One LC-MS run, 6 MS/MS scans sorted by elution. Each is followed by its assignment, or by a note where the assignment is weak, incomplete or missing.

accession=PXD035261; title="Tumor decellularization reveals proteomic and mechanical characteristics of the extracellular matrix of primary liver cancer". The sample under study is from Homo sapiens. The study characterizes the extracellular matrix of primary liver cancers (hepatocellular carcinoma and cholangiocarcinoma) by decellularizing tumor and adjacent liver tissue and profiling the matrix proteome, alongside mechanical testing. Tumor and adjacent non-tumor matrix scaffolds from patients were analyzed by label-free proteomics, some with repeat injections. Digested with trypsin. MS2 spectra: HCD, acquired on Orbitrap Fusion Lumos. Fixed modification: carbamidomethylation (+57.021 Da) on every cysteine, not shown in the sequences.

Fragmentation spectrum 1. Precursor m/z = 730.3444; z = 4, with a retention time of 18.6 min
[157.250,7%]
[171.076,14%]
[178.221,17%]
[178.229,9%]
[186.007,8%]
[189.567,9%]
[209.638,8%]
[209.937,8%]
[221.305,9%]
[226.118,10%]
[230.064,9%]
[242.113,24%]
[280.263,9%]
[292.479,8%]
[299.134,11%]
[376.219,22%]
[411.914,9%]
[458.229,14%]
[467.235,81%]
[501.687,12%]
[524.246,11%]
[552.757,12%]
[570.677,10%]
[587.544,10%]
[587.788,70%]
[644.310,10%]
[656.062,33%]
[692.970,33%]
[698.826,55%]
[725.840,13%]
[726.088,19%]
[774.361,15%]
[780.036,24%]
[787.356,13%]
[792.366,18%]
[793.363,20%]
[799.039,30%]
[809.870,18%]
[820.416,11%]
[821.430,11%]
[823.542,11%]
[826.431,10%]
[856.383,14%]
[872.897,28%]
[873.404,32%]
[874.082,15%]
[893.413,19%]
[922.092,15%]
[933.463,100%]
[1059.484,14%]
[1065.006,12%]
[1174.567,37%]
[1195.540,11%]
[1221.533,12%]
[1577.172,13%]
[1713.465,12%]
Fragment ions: y4 at 376.219; y9 at 820.416; y10 +P(+15.99) at 933.463; y10++ at 467.235; y13 +P(+15.99)GA at 1174.567; y13++ at 587.788; y18++ at 809.870; y26+++ at 780.036; y27+++ +G at 799.039; y29+++ +PQ at 874.082; y31+++ +SG at 922.092; b3 +GPS at 242.113; b4 +G at 299.134; b6 +PQ at 524.246; b10 at 792.366; b13 +PP(+15.99)G at 1059.484; b20++ at 872.897; y10-H2O++ at 458.229; precursor-H2O++++ at 725.840; precursor-NH3++++ at 726.088; int(P(+15.99)G) at 171.076; int(PQ) at 226.118; b20++ 13C at 873.404
Plausible peptides:
- GPSGPQGPGGPP(+15.99)GP(+15.99)KGNSGEP(+15.99)GAP(+15.99)GSKGDTGAK, outside chance, 20%
- GPSGPQGPGGP(+15.99)P(+15.99)GPKGNSGEP(+15.99)GAP(+15.99)GSKGDTGAK, outside chance, 10%
- GPSGPQGP(+15.99)GGPP(+15.99)GPKGNSGEP(+15.99)GAP(+15.99)GSKGDTGAK, outside chance, 5%

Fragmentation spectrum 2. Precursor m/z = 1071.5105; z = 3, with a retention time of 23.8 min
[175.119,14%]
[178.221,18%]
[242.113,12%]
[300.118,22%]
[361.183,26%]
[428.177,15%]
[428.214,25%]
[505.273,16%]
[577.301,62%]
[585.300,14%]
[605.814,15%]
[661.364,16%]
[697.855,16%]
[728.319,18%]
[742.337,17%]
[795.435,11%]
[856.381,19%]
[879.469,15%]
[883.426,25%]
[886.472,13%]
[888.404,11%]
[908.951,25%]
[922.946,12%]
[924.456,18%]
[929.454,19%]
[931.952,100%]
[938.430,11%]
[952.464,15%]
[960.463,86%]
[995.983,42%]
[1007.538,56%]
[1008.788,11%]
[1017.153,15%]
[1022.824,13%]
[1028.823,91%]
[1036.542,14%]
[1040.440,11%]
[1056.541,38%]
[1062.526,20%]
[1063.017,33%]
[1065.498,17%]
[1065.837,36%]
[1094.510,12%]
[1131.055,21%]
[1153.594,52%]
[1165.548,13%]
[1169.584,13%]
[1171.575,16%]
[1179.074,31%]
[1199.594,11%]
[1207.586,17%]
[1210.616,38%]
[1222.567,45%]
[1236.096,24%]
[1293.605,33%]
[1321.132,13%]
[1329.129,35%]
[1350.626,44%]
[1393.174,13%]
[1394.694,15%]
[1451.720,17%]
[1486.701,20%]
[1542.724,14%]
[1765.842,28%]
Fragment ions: no assignments
Plausible peptides: no reliable match

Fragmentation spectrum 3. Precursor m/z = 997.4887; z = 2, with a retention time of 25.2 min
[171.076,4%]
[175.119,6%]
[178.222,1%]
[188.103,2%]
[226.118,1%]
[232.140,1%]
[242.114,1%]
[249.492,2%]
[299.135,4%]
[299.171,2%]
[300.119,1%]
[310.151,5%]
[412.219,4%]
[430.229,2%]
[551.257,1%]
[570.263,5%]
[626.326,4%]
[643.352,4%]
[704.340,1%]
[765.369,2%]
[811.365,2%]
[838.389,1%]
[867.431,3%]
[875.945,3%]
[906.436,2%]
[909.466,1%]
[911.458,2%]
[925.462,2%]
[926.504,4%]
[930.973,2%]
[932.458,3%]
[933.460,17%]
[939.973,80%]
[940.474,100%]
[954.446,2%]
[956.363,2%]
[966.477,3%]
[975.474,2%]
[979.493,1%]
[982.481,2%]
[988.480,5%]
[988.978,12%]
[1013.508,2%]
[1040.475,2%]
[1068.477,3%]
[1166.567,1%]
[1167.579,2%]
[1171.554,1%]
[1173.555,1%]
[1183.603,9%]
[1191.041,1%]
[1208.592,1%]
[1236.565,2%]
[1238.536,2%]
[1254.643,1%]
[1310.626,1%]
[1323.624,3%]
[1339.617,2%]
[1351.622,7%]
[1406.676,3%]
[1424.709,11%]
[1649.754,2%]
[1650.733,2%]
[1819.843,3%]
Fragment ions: y1 +R at 175.119; y2 +G at 232.140; y6 at 643.352; y9 +P(+15.99)GL at 926.504; y12 +P(+15.99)GS at 1183.603; y13 +A at 1254.643; y15 +P(+15.99)G at 1424.709; y18++ +P(+15.99)GR at 875.945; y19++ +A at 911.458; y20++ +G at 939.973; b6 at 570.263; b9 +P(+15.99)GA at 811.365; b12 +P(+15.99)GS at 1068.477; b14 +P(+15.99)G at 1238.536; b15 +L at 1351.622; b18 +P(+15.99)GQ at 1649.754; b20 +IG at 1819.843; y6-NH3 at 626.326; y15-NH3++ at 704.340; y18-NH3++ at 867.431; y20-H2O++ at 930.973; a12 at 1040.475; a15 at 1323.624; precursor-H2O++ at 988.480; precursor-NH3++ at 988.978; int(P(+15.99)G) at 171.076; int(GAP(+15.99)) at 242.114; int(P(+15.99)GQ) at 299.135; int(GQI) at 299.171; int(LP(+15.99)GQ) at 412.219; y20++ 13C at 940.474
Plausible peptides:
- DGAP(+15.99)GRP(+15.99)GAP(+15.99)GSP(+15.99)GLP(+15.99)GQIGR, favoured, 70%

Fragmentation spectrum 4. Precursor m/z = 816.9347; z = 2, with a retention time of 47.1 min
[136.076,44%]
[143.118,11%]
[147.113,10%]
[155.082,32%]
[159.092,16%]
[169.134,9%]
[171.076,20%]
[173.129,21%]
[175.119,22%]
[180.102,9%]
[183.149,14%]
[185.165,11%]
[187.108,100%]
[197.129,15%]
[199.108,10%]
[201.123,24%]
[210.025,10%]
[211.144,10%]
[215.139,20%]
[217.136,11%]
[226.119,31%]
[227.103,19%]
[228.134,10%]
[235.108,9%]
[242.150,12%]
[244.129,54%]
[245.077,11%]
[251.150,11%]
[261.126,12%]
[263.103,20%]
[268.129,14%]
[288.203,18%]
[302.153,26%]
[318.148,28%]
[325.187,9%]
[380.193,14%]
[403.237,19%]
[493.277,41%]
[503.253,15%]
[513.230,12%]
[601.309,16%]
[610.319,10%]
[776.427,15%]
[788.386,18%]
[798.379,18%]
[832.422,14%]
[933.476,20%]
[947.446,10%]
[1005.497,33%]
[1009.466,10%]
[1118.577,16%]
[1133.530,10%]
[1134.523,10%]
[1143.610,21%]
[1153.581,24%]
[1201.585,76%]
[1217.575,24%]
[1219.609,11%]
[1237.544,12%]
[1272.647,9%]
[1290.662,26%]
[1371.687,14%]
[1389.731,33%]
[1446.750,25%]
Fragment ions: y2 +PA at 187.108; y3 +G at 244.129; b3 +HEL at 380.193; b4 +L at 493.277; b7 +PSV at 776.427; b9 +ND at 1005.497; b9++ at 503.253; b10 +I at 1118.577; b11 +T at 1219.609; b11++ at 610.319; b12 +A at 1290.662; b13 +V at 1389.731; b14 +G at 1446.750; y3-H2O at 226.119; y4-H2O at 325.187; b11-H2O++ at 601.309; b12-H2O at 1272.647; int(AVG) at 228.134; int(PSVND) at 513.230
Plausible peptides:
- HELLPSVNDITAVGPA, secure, 99%
Precursor error: +1.8 ppm
Taxon: Homo sapiens
Specificity: one end was not made by the enzyme
Residues the ladder does not order: H1-L3, P5-V7, N8-D9, P15-A16

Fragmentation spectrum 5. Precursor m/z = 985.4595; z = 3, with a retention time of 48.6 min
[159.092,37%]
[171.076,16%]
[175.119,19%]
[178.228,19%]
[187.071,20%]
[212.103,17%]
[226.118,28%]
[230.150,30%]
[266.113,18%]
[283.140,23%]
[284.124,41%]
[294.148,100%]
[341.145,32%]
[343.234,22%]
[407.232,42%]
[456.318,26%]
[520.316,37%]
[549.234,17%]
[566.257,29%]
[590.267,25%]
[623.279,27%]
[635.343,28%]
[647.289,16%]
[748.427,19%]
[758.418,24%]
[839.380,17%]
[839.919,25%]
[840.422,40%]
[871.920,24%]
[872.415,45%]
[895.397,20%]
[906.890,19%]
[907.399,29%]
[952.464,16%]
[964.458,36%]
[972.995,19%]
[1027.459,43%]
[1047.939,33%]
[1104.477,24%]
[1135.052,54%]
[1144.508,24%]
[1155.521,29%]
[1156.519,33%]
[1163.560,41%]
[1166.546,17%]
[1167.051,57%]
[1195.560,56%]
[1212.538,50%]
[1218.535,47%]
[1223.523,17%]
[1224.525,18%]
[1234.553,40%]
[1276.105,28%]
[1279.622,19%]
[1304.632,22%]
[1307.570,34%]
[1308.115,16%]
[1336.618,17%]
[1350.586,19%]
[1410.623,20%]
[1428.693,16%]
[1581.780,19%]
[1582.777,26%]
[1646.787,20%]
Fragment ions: y2 +M(+15.99)K at 294.148; y3 +I at 407.232; y4 +I at 520.316; y5 +D at 635.343; y6 +L at 748.427; y10 at 1279.622; y15++ at 871.920; y17++ +QG at 964.458; y21++ at 1166.546; b3 +GPE at 284.124; b4 +G at 341.145; b6 +PQ at 566.257; b7 +G at 623.279; b11 at 1027.459; b12 +Q at 1155.521; b13 +G at 1212.538; y2-CH4SO at 230.150; y3-CH4SO at 343.234; y4-CH4SO at 456.318; y14-CH4SO at 1581.780; y15-CH4SO++ at 839.919; b3-H2O at 266.113; b6-NH3 at 549.234; int(GPQ) at 283.140; int(PP(+15.99)GHQG) at 590.267; y15-CH4SO++ 13C at 840.422; y15++ 13C at 872.415; b12 13C at 1156.519; y14-CH4SO 13C at 1582.777
Plausible peptides:
- GPEGPQGPP(+15.99)GHQGPPGPDECEILDIIM(+15.99)K, outside chance, 35%

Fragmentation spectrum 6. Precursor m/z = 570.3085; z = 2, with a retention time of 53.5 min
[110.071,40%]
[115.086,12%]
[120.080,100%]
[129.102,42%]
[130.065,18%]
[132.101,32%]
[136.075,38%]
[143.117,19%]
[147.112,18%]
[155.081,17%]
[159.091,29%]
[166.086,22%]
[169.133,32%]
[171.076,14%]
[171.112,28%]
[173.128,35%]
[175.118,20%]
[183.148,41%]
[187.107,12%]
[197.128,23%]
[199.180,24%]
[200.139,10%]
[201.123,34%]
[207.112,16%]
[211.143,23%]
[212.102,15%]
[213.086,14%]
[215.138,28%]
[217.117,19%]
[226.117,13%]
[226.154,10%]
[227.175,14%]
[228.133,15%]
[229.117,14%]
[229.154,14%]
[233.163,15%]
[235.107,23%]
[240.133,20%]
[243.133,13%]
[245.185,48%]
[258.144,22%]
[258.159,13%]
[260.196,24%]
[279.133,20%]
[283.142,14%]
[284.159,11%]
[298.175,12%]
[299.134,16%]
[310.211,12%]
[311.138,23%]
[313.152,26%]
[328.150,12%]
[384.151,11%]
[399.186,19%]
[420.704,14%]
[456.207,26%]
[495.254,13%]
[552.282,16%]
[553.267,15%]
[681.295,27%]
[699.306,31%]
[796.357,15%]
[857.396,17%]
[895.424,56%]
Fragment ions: y1 +L at 132.101; y2 +L at 245.185; b6 at 699.306; b7 +P at 796.357; b8 +V at 895.424; y2-H2O at 227.175; b6-H2O at 681.295; a2 at 258.159; immonium W at 159.091
Plausible peptides:
- WVDPNSPVLL, favoured, 70%